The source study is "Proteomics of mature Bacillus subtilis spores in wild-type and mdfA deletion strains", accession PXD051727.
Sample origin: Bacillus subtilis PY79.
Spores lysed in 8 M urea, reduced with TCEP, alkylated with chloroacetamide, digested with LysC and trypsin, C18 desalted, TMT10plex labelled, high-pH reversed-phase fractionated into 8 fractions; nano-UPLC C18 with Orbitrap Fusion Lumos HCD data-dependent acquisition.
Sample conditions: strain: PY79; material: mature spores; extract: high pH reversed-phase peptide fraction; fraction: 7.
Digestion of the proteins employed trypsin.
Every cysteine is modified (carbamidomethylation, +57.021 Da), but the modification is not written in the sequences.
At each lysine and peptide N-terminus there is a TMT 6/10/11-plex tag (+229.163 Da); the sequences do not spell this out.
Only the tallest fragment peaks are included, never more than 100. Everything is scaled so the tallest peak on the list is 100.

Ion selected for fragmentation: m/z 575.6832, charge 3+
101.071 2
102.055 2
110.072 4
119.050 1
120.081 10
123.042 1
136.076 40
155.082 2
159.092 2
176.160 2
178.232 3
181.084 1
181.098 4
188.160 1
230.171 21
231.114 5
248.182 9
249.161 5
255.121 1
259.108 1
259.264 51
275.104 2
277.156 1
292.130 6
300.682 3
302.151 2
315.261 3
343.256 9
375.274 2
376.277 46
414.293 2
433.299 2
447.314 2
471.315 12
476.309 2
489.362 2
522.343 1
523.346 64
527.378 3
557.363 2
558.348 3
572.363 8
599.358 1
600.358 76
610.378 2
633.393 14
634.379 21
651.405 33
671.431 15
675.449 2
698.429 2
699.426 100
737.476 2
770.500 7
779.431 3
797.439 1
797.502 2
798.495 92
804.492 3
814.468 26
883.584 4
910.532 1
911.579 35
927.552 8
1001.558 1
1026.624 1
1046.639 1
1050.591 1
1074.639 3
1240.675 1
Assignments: {"376.277": "y1 +K", "523.346": "y2 +F", "651.405": "y3 +Q", "814.468": "y4 +Y", "927.552": "y5 +L", "1026.624": "y6 +V", "343.256": "b1 +L", "471.315": "b2 +Q", "600.358": "b3 +E", "699.426": "b4 +V", "798.495": "b5 +V", "911.579": "b6 +L", "1074.639": "b7 +Y", "633.393": "y3-H2O", "634.379": "y3-NH3", "797.439": "y4-NH3", "910.532": "y5-NH3", "315.261": "a1", "572.363": "a3", "671.431": "a4", "770.500": "a5", "883.584": "a6", "249.161": "int. LY-CO", "277.156": "int. LY", "292.130": "int. YQ", "101.071": "immonium Q", "102.055": "immonium E", "120.081": "immonium F", "136.076": "immonium Y", "230.171": "tag ion"}
Peptide: LQEVVLYQFK - firm
Chemical formula: C77[13C]8H135N15[15N]2O20
Theoretical neutral mass: 1724.0278 Da
Precursor mass error: -0.0 ppm
Intensity explained: 82%
Backbone bonds with an ion: 9 of 9
Neutral mass: 1724.028 Da
Residues the ladder does not order: none